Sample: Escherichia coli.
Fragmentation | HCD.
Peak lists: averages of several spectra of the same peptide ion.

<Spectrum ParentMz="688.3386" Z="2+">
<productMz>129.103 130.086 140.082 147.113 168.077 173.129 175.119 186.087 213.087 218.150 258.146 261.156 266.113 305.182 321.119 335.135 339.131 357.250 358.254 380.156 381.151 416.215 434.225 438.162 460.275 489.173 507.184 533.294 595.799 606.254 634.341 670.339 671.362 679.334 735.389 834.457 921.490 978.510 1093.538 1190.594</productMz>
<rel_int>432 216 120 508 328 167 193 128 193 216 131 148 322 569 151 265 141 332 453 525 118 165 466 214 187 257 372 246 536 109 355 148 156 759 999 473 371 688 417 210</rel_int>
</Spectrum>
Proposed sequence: QGPN(deam)GSVTTVESAK
Confidence: 99%
Elemental formula: C56H94N16O24; Calculated mass: 1374.6627 Da; Protein's organism: Escherichia coli; Order not shown by the fragments: Q1-G2
Peak labels:
| m/z | ion |
|---|---|
| 735.389 | y7 |
| 679.334 | prec-H2O++ |
| 978.510 | y10 |
| 305.182 | y3 |
| 595.799 | y12++ |
| 380.156 | b4-H2O |
| 147.113 | y1 |
| 834.457 | y8 |
| 434.225 | y4 |
| 129.103 | y1-H2O |
| 1093.538 | y11 |
| 921.490 | y9 |
| 634.341 | y6 |
| 168.077 | b2-H2O |
| 266.113 | b3-NH3 |
| 533.294 | y5 |
| 130.086 | y1-NH3 |
| 218.150 | y2 |
| 438.162 | b5-NH3 |
| 1190.594 | y12 |
| 213.087 | int PN(deam) |
| 416.215 | y4-H2O |
| 186.087 | b2 |